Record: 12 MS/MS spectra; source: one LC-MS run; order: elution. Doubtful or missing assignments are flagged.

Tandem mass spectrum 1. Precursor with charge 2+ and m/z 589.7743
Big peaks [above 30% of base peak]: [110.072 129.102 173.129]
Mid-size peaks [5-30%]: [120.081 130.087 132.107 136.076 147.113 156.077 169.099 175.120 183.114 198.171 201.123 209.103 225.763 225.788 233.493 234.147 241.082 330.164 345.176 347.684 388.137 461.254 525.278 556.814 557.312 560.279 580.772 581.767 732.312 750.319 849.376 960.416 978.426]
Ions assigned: 129.10 (y1-H2O), 130.09 (y1-NH3), 147.11 (y1), 173.13 (a2), 183.11 (b2-H2O), 201.12 (b2), 234.15 (y2), 330.16 (b3), 345.18 (y3-H2O), 388.14 (internal-EEE), 580.77 (p-H2O²⁺), 732.31 (y6-H2O), 750.32 (y6), 849.38 (y7), 960.42 (y8-H2O), 978.43 (y8)
Suggested sequence: TVEVEEEESK (strong, 90%)

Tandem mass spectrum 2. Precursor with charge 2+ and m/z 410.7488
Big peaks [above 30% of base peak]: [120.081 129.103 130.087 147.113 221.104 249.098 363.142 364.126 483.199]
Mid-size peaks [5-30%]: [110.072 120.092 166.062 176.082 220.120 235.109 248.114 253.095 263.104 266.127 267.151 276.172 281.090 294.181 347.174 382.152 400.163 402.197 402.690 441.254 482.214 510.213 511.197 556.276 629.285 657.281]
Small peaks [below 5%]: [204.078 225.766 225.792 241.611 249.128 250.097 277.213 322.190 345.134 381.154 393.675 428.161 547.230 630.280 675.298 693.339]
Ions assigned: none
Suggested sequence: unidentified

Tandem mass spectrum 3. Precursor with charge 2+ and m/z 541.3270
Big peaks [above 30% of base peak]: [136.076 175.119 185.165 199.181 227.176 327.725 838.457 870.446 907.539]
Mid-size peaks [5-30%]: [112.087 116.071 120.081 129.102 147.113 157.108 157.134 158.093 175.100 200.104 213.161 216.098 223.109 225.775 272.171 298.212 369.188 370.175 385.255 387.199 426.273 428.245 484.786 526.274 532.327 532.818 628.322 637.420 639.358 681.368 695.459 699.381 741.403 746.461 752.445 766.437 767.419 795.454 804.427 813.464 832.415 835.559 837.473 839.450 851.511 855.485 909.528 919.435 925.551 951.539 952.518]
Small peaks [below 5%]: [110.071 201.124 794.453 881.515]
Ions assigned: 112.09 (immonium R-NH3), 157.11 (y1-H2O), 158.09 (y1-NH3), 175.12 (y1), 199.18 (a2), 200.10 (internal-AQ), 227.18 (b2), 298.21 (b3), 369.19 (y3-H2O), 370.18 (y3-NH3), 387.20 (y3), 426.27 (b4), 428.25 (y7²⁺), 484.79 (y8²⁺), 526.27 (y4-NH3), 532.33 (p-H2O²⁺), 532.82 (p-NH3²⁺), 639.36 (y5-NH3), 695.46 (b6), 766.44 (y6-H2O), 767.42 (y6-NH3), 837.47 (y7-H2O), 838.46 (y7-NH3), 855.49 (y7), 907.54 (b8), 951.54 (y8-NH3)
Suggested sequence: ILAQIRPDR (strong, 90%)

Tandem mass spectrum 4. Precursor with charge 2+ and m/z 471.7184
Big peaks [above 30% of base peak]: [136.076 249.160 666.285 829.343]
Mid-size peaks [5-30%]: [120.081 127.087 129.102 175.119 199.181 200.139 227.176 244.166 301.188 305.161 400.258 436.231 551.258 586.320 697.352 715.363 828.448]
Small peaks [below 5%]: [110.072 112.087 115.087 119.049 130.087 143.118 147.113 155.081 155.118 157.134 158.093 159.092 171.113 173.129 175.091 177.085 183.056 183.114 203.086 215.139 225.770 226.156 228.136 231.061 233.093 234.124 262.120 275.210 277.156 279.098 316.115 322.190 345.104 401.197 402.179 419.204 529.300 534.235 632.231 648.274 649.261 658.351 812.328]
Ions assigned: 112.09 (immonium R-NH3), 120.08 (immonium F), 136.08 (immonium Y), 158.09 (y1-NH3), 175.12 (y1), 231.06 (internal-DD), 234.12 (internal-NF-CO), 249.16 (a2), 262.12 (internal-NF), 277.16 (b2), 279.10 (internal-YD), 305.16 (y2-NH3), 322.19 (y2), 345.10 (internal-DDN), 419.20 (y3-NH3), 436.23 (y3), 534.24 (y4-NH3), 551.26 (y4), 648.27 (y5-H2O), 649.26 (y5-NH3), 666.29 (y5), 812.33 (y6-NH3), 829.34 (y6)
Suggested sequence: LYDDNFR (very strong, 98%)
Probably mixed in: LLEGEVGPK, charge 2, m/z 471.27; its peaks: 147.11 (y1), 227.18 (b2), 244.17 (y2), 301.19 (y3), 400.26 (y4), 529.30 (y5), 586.32 (y6), 715.36 (y7), 828.45 (y8)

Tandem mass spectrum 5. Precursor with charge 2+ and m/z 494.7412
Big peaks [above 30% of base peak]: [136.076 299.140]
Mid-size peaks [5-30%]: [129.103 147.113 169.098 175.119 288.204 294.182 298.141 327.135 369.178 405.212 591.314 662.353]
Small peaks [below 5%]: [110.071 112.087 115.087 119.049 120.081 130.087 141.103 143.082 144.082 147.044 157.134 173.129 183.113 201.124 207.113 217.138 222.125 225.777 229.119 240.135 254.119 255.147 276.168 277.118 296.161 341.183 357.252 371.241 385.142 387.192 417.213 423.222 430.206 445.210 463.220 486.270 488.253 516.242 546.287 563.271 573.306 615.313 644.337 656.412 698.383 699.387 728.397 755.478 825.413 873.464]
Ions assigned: 120.08 (immonium F), 129.10 (y1-H2O), 130.09 (y1-NH3), 136.08 (immonium Y), 141.10 (internal-AP-CO), 147.11 (y1), 169.10 (internal-AP), 240.14 (internal-APA), 277.12 (internal-EF), 294.18 (y2), 296.16 (y5²⁺), 298.14 (internal-PAE), 299.14 (a2), 327.14 (b2), 369.18 (internal-APAE), 405.21 (y3-H2O), 423.22 (y3), 445.21 (internal-PAEF), 573.31 (y5-H2O), 591.31 (y5), 644.34 (y6-H2O), 662.35 (y6), 825.41 (y7)
Suggested sequence: YYAPAEFK (strong, 90%)
Protein: Large ribosomal subunit protein uL10c (LOC123092508, A0A3B6ITQ9)
Organism: Triticum aestivum

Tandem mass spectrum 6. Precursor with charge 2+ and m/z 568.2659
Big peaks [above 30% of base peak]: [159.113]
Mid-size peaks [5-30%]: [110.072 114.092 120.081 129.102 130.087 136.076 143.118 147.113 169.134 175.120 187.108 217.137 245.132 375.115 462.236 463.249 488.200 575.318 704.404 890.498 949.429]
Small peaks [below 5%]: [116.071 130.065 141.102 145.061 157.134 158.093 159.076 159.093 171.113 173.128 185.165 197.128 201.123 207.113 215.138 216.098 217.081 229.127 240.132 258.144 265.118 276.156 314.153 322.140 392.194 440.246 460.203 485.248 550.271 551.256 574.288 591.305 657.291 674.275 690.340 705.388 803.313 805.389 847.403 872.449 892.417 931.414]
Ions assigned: 129.10 (y1-H2O), 130.09 (y1-NH3), 145.06 (internal-GS), 147.11 (y1), 159.09 (immonium W), 159.11 (a2), 187.11 (b2), 258.14 (y2-H2O), 276.16 (y2), 375.12 (internal-GSDD), 462.24 (y3), 575.32 (y4), 690.34 (y5), 931.41 (y8-H2O), 949.43 (y8)
Suggested sequence: SVGSDDIWEK (very strong, 99%)

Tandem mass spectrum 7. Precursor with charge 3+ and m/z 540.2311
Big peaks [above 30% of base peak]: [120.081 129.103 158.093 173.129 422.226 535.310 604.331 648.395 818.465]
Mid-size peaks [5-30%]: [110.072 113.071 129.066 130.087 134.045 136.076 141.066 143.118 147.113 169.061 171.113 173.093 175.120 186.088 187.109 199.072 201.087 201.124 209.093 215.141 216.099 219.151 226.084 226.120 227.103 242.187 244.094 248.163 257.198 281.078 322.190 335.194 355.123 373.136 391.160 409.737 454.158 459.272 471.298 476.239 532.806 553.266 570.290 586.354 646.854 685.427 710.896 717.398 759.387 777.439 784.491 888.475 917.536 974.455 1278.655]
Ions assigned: none
Suggested sequence: not identified

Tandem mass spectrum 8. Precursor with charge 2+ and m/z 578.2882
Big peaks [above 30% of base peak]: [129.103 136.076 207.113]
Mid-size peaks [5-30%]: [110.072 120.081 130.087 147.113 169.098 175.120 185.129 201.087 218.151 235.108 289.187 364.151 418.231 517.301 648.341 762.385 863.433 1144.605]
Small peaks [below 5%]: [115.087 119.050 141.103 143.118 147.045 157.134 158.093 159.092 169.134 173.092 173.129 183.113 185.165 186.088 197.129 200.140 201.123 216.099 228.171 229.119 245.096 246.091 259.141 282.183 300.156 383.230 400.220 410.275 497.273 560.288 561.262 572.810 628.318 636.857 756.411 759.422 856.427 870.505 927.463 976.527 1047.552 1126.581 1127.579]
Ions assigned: none
Suggested sequence: no peptide assigned
Several fragments fit a peptide of similar m/z: YAEVKPALTNMVEAAK, charge 3, m/z 578.97; its peaks: 147.11 (y1), 218.15 (y2), 235.11 (b2), 289.19 (y3), 364.15 (b3), 418.23 (y4), 517.30 (y5), 648.34 (y6), 762.39 (y7), 863.43 (y8), 1047.55 (y10), 1144.61 (y11)

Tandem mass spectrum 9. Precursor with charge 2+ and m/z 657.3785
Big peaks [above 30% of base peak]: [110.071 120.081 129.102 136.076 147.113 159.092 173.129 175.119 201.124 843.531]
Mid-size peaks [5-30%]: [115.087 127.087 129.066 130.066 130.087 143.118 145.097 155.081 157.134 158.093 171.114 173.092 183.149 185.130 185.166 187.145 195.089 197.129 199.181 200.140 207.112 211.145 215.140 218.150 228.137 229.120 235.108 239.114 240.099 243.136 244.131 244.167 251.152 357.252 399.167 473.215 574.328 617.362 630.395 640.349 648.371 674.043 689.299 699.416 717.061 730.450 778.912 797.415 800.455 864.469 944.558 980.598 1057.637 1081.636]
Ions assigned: none
Suggested sequence: not identified

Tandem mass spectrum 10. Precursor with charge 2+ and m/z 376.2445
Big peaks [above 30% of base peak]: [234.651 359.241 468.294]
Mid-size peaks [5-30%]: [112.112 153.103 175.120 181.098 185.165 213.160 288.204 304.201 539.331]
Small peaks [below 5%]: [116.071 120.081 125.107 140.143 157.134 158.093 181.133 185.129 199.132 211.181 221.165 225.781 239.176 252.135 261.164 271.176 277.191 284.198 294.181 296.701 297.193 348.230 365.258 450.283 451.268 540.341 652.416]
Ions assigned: none
Suggested sequence: no confident match

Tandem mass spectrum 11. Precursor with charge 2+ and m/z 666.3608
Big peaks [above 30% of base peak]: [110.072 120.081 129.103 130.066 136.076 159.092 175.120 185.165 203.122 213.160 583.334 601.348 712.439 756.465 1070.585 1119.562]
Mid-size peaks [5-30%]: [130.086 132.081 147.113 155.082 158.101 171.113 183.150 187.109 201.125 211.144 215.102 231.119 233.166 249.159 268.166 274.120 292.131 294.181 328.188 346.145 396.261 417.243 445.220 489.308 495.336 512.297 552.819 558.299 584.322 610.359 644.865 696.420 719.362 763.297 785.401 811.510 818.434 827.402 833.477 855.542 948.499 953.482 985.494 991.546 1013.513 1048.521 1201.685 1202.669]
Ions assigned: 159.09 (immonium W), 175.12 (y1), 185.17 (a2), 213.16 (b2), 719.36 (y5), 818.43 (y6), 1048.52 (y8), 1119.56 (y9)
Suggested sequence: IVATEVTAWWR (moderate, 70%)

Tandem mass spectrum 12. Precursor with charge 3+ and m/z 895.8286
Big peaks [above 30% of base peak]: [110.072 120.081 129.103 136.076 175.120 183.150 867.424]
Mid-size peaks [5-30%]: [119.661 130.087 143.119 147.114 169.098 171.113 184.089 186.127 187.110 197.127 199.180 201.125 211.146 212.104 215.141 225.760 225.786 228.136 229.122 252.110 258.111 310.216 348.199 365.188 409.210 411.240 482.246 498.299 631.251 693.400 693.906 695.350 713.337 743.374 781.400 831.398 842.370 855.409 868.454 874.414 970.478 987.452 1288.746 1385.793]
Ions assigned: none
Suggested sequence: no peptide assigned

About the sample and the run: The sample material stems from Triticum aestivum. GFP-tagged wheat proteins TaRACK1B, TaSGT1 and TaHSP90 were transiently expressed in wheat protoplasts and immunoprecipitated to identify their co-purifying interacting proteins by LC-MS/MS. Each run holds the pull-down of one bait protein. The proteins underwent trypsin digestion. MS2 fragmentation method: HCD.